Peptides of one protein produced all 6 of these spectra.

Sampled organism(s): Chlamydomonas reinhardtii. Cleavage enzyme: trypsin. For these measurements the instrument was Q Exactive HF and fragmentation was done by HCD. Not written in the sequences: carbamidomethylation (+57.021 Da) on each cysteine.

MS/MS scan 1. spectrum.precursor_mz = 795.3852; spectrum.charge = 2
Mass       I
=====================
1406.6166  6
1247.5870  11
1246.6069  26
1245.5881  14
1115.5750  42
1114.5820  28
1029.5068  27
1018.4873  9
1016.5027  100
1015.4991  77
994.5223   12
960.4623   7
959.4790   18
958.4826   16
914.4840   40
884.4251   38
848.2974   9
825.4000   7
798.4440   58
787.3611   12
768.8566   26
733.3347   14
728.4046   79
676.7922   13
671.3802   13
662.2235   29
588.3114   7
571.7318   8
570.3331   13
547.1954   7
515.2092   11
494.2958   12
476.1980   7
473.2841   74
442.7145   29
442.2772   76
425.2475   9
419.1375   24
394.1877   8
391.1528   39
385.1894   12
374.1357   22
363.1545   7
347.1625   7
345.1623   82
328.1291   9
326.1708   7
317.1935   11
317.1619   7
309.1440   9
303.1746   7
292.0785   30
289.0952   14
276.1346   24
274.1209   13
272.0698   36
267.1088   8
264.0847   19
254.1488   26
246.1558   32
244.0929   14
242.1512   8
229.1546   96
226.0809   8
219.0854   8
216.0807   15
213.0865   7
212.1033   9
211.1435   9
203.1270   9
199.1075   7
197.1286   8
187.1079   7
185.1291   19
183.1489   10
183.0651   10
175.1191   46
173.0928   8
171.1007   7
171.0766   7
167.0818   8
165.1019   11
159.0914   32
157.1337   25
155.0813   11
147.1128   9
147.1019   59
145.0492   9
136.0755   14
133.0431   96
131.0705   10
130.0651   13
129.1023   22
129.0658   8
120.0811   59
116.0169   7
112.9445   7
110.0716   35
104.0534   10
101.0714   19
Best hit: ALCMVGCPLDGVAAR
Match confidence: 99%
Marked peaks: 104.0534 = imm M, 133.0431 = imm C(cam), 157.1337 = a2, 175.1191 = y1, 185.1291 = b2, 242.1512 = internal VAA, 246.1558 = y2, 317.1619 = a3, 317.1935 = y3, 326.1708 = internal PLD, 345.1623 = b3, 473.2841 = y5, 476.1980 = b4, 588.3114 = y6, 798.4440 = y8, 958.4826 = y9, 959.4790 = y9 M+1, 1015.4991 = y10, 1114.5820 = y11, 1245.5881 = y12

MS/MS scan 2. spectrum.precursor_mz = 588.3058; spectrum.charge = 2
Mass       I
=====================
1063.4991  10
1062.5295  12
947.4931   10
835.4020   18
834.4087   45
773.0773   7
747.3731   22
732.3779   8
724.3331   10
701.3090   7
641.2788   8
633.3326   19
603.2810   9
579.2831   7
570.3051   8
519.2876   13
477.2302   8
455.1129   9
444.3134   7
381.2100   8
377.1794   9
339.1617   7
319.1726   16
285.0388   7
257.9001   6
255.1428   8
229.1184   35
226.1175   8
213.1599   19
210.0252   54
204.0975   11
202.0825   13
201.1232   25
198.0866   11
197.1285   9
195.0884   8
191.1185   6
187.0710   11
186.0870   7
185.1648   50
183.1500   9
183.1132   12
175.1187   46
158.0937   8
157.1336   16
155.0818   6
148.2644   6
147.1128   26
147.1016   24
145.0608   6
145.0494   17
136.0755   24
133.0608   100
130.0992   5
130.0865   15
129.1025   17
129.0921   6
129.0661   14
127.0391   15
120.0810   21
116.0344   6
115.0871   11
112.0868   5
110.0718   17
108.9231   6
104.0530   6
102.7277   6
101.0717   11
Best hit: LDLSNNSLGSR
Match confidence: 99%
Marked peaks: 112.0868 = imm R-NH3, 158.0937 = y1-NH3, 175.1187 = y1, 201.1232 = a2, 229.1184 = b2, 319.1726 = y3, 519.2876 = y5, 633.3326 = y6, 747.3731 = y7, 834.4087 = y8, 947.4931 = y9, 1062.5295 = y10

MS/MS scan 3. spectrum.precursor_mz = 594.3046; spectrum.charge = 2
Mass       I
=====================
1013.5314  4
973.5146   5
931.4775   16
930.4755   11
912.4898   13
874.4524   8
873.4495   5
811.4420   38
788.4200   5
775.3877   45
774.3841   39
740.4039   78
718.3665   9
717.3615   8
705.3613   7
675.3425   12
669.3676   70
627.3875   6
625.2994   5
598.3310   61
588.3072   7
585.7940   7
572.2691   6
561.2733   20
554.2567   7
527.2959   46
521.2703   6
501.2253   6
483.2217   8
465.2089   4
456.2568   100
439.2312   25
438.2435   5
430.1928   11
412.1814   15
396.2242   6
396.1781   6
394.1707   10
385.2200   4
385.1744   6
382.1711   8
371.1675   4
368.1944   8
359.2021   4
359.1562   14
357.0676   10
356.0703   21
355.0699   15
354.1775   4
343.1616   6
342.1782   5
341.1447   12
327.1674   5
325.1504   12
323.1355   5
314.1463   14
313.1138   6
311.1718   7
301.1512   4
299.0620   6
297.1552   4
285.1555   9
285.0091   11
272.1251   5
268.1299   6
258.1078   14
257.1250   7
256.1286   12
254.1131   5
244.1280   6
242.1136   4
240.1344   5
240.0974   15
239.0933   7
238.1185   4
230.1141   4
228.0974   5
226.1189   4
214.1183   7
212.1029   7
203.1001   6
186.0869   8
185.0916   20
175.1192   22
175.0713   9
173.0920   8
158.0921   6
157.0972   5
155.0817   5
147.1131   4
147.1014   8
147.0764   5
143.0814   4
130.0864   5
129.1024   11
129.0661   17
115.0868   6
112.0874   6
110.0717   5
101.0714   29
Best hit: SSTTAAAAAPPSR
Match confidence: 99%
Marked peaks: 112.0874 = imm R-NH3, 115.0868 = internal AA-CO, 143.0814 = internal AA, 147.0764 = a2, 155.0817 = internal TA-H2O, 157.0972 = internal PS-CO, 158.0921 = y1-NH3, 173.0920 = internal TA, 175.0713 = b2, 175.1192 = y1, 185.0916 = internal PS, 214.1183 = internal AAA, 226.1189 = internal TAA-H2O, 240.1344 = internal AAP, 244.1280 = internal TAA, 258.1078 = b3-H2O, 285.1555 = internal AAAA, 311.1718 = internal AAAP, 342.1782 = y3-NH3, 359.1562 = b4-H2O, 359.2021 = y3, 430.1928 = b5-H2O, 438.2435 = y4-H2O, 439.2312 = y4-NH3, 456.2568 = y4, 501.2253 = b6-H2O, 527.2959 = y5, 572.2691 = b7-H2O, 585.7940 = prec-NH3²⁺, 598.3310 = y6, 669.3676 = y7, 740.4039 = y8, 811.4420 = y9, 912.4898 = y10, 1013.5314 = y11

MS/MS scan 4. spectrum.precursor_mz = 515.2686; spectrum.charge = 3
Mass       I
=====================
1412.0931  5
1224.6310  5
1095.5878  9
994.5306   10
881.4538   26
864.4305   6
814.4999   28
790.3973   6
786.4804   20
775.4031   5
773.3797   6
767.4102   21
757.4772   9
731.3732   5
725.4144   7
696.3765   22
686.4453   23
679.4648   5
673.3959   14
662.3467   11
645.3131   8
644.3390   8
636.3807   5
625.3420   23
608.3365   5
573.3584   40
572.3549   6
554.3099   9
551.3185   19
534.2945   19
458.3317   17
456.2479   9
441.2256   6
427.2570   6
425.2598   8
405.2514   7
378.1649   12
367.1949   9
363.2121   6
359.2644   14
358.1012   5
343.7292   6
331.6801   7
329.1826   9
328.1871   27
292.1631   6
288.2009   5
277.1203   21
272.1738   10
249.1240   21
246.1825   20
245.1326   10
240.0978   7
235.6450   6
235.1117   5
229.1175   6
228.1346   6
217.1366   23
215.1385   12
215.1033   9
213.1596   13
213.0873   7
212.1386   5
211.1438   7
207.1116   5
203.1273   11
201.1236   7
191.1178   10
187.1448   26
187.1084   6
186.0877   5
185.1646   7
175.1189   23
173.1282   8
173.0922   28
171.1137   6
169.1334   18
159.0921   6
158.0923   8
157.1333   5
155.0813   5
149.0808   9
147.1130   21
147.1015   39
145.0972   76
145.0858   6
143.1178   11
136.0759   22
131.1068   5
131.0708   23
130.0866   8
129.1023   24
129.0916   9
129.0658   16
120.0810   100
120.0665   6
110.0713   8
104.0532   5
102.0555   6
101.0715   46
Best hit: TAFETLNAAAEHLR
Match confidence: 99%
Marked peaks: 102.0555 = imm E, 110.0713 = imm H, 120.0810 = imm F, 145.0972 = a2, 155.0813 = b2-H2O, 158.0923 = y1-NH3, 173.0922 = b2, 175.1189 = y1, 288.2009 = y2, 292.1631 = a3, 329.1826 = internal TLN, 378.1649 = internal FET, 425.2598 = y3, 441.2256 = y8²⁺, 554.3099 = y4, 625.3420 = y5, 645.3131 = b6-H2O, 696.3765 = y6, 767.4102 = y7, 864.4305 = y8-NH3, 881.4538 = y8, 994.5306 = y9, 1095.5878 = y10, 1224.6310 = y11

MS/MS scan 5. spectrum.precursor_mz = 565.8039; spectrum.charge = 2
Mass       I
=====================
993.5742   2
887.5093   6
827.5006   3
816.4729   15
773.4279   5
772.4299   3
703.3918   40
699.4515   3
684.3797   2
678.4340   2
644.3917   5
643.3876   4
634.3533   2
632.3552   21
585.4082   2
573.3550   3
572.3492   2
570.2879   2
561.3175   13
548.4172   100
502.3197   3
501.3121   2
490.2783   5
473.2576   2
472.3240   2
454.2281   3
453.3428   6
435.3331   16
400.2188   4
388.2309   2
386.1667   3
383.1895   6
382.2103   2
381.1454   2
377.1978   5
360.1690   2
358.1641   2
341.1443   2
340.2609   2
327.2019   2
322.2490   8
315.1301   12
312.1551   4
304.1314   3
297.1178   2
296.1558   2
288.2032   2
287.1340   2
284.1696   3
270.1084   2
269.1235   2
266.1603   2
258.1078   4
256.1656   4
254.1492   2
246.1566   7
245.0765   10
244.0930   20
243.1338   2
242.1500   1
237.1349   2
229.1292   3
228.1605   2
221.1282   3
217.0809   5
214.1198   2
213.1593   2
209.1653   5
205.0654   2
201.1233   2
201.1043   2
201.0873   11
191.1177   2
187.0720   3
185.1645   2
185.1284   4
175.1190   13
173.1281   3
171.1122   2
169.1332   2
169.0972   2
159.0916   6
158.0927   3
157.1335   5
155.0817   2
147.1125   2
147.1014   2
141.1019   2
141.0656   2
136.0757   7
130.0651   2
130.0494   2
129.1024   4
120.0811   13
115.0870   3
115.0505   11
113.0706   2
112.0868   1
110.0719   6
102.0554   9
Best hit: GGEALAAALMAR
Match confidence: 99%
Marked peaks: 102.0554 = imm E, 112.0868 = imm R-NH3, 115.0505 = b2, 158.0927 = y1-NH3, 175.1190 = y1, 214.1198 = internal AAA, 229.1292 = y2-NH3, 244.0930 = b3, 246.1566 = y2, 256.1656 = internal ALA, 258.1078 = internal GEA, 287.1340 = a4, 297.1178 = b4-H2O, 315.1301 = b4, 327.2019 = internal ALAA, 360.1690 = y3-NH3, 377.1978 = y3, 473.2576 = y4-NH3, 490.2783 = y4, 561.3175 = y5, 570.2879 = b7, 632.3552 = y6, 703.3918 = y7, 816.4729 = y8, 887.5093 = y9

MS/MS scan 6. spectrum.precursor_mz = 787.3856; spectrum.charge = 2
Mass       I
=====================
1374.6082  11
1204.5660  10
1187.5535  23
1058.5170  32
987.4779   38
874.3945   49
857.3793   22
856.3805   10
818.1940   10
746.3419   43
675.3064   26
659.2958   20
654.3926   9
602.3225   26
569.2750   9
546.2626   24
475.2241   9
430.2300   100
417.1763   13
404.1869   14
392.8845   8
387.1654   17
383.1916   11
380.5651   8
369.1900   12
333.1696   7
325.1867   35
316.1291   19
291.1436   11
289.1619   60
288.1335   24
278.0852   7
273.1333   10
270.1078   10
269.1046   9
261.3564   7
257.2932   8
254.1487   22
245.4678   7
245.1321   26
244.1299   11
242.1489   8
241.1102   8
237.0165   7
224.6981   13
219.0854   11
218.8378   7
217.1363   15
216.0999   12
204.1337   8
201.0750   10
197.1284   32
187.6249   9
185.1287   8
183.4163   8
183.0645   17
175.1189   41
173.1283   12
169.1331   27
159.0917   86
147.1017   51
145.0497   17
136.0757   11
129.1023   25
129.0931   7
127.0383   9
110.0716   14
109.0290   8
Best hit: VTWEALQAEAADNR
Match confidence: 99%
Marked peaks: 159.0917 = imm W, 173.1283 = a2, 175.1189 = y1, 185.1287 = internal AL, 242.1489 = internal LQ, 288.1335 = internal TW, 289.1619 = y2, 316.1291 = internal WE, 369.1900 = b3-H2O, 387.1654 = y3-NH3, 404.1869 = y3, 417.1763 = internal TWE, 475.2241 = y4, 546.2626 = y5, 569.2750 = b5-H2O, 675.3064 = y6, 746.3419 = y7, 856.3805 = y8-H2O, 857.3793 = y8-NH3, 874.3945 = y8, 987.4779 = y9, 1058.5170 = y10, 1187.5535 = y11

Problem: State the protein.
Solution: Uncharacterized protein (CHLRE_01g022750v5, A0A2K3E663).